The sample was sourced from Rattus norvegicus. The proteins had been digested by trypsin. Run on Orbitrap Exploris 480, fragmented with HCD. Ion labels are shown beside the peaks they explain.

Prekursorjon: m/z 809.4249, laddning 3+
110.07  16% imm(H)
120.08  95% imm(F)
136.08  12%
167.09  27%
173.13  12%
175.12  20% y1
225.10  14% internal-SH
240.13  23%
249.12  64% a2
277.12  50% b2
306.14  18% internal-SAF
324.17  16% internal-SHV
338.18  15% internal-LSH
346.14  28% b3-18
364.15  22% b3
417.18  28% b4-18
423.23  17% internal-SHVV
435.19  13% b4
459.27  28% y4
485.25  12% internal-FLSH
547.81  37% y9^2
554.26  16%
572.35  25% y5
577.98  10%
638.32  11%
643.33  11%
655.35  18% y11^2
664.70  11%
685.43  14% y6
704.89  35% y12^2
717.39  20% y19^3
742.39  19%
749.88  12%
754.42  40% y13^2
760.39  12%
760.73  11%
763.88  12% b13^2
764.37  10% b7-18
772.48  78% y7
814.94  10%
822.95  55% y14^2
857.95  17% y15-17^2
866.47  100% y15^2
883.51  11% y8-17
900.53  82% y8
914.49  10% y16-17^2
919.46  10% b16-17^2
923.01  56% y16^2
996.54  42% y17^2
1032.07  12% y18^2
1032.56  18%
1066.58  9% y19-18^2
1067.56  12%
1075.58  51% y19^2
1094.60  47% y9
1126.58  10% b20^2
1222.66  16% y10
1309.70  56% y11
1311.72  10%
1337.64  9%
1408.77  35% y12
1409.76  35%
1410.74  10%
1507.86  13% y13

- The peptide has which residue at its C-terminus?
  Arginine, written R.

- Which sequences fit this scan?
  FESAFLSHVVSQH[Carbamidomethyl]QSLLGNIR 90%